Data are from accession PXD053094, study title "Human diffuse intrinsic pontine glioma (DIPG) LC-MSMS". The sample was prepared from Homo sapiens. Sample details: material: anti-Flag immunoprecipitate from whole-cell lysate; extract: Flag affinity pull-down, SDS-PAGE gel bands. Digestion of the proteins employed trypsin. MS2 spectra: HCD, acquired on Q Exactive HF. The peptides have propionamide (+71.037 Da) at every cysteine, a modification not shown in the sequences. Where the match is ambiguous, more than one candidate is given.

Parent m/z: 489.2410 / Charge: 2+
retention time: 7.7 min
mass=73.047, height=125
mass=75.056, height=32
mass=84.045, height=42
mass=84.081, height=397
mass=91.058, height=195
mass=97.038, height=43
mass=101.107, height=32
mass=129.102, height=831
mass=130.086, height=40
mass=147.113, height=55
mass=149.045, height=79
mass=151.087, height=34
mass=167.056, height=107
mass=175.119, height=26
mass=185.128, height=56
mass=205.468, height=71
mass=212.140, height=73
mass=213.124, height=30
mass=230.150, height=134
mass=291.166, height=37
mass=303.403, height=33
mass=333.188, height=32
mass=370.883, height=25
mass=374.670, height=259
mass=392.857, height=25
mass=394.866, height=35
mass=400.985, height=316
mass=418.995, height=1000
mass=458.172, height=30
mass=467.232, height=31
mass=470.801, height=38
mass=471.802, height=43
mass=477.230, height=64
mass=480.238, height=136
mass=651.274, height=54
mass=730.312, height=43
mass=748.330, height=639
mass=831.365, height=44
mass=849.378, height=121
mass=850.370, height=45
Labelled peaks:
147.113  y1
291.166  y3
477.230  y5
651.274  y6
748.330  y7
374.670  y7(2+)
849.378  y8
230.150  b2
831.365  b8
129.102  y1-H2O
130.086  y1-NH3
730.312  y7-H2O
212.140  b2-H2O
213.124  b2-NH3
101.107  a1
480.238  precursor-H2O(2+)
458.172  int PCGE
84.045  E-H2O immonium
84.081  K-NH3 immonium
Top candidate: KTPCGEGSK (confidence 0.99)
Modified residues: only the fixed ones; Elemental formula: C39H68N12O15S; Calculated mass: 976.4648 Da; Precursor error: +2.7 ppm; Share of listed intensity explained: 56%; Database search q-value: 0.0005; From protein: Small ribosomal subunit protein uS10 (RPS20, P60866); Residues: 67-75; Organism: Homo sapiens; Precursor neutral mass: 976.467 Da; Stretches of unproven order: G5-E6, G7-S8